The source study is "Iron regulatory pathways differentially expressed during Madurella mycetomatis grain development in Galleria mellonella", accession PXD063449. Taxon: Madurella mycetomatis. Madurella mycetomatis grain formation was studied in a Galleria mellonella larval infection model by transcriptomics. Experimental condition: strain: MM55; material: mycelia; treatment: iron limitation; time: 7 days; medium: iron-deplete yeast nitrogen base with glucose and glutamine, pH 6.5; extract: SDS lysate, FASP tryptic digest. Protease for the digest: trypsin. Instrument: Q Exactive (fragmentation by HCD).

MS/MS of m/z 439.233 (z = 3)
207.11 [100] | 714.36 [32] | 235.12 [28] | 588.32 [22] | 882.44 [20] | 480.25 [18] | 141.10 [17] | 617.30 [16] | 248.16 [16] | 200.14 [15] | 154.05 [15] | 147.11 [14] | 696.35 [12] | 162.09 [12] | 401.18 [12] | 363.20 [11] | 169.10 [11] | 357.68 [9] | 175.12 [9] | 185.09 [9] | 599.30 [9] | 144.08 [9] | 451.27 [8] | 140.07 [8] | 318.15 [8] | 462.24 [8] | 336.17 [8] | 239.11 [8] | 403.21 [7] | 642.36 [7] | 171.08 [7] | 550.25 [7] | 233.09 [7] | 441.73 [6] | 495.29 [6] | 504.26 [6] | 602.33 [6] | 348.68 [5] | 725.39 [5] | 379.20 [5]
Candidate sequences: {"SFAKPAPHTMTK": 0.99}
PTMs: none | Theoretical neutral mass: 1314.6754 Da | Intensity explained: 71% | Bonds covered: 7 of 11 | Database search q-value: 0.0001 | Species: Madurella mycetomatis | Neutral mass: 1314.677 Da | Order taken from the database: S1-K4, P5-A6
Fragment assignments: 147.11: y1, 248.16: y2, 379.20: y3, 480.25: y4, 617.30: y5, 714.36: y6, 357.68: y6 2+, 882.44: y8, 441.73: y8 2+, 602.33: b6, 462.24: y4-H2O, 599.30: y5-H2O, 696.35: y6-H2O, 348.68: y6-H2O 2+, 207.11: a2, 141.10: int(PA-CO), 169.10: int(PA), 200.14: int(AK), 233.09: int(TM), 235.12: int(PH), 239.11: int(HT), 336.17: int(PHT), 403.21: int(PAPH), 504.26: int(PAPHT)